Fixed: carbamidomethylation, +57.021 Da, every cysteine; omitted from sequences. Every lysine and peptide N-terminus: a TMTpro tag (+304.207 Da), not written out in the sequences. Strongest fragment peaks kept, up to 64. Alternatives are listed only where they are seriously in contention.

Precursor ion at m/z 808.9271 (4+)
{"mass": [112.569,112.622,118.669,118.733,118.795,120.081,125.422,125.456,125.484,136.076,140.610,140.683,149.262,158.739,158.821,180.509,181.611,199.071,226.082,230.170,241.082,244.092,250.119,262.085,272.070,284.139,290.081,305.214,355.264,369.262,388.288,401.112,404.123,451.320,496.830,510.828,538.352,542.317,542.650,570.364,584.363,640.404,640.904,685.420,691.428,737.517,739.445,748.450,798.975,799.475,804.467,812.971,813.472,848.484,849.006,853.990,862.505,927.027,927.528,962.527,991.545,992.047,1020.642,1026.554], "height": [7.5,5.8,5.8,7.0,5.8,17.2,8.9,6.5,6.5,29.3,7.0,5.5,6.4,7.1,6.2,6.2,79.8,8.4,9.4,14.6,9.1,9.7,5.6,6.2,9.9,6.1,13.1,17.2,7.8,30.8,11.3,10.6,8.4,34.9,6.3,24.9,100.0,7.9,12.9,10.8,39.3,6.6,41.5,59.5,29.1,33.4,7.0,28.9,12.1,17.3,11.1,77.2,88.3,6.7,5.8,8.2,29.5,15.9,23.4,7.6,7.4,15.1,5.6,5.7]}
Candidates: {"KPWFLTNEVEECENYFSK": "99%"}
Mods: only the fixed ones; Elemental formula: C130[13C]21H225N27[15N]6O42S; Error: +1.9 ppm; Bond coverage: 15 of 17; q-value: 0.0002; Protein: NAD-capped RNA hydrolase NUDT12 (NUDT12, Q9BQG2); Position in protein: 106-123; Protein's organism: Homo sapiens
Peak assignments: 451.320: y1, 538.352: y2, 685.420: y3, 848.484: y4, 962.527: y5, 737.517: b1, 369.262: b1++, 1020.642: b3, 510.828: b3++, 584.363: b4++, 640.904: b5++, 691.428: b6++, 748.450: b7++, 812.971: b8++, 862.505: b9++, 927.027: b10++, 991.545: b11++, 739.445: b7-H2O++, 853.990: b9-NH3++, 226.082: internal NE-H2O, 244.092: internal NE, 262.085: internal EC-CO, 272.070: internal EC-H2O, 284.139: internal PW, 290.081: internal EC, 404.123: internal CEN, 120.081: immonium F, 136.076: immonium Y, 305.214: intact tag, 813.472: b8++ M+1, 927.528: b10++ M+1, 992.047: b11++ M+1

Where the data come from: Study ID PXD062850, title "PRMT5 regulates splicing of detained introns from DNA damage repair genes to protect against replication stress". Sample: Homo sapiens. Conditions of this sample: material: Merkel cell carcinoma cells. Digest: trypsin. Mass spectrometer Orbitrap Eclipse, fragmentation HCD.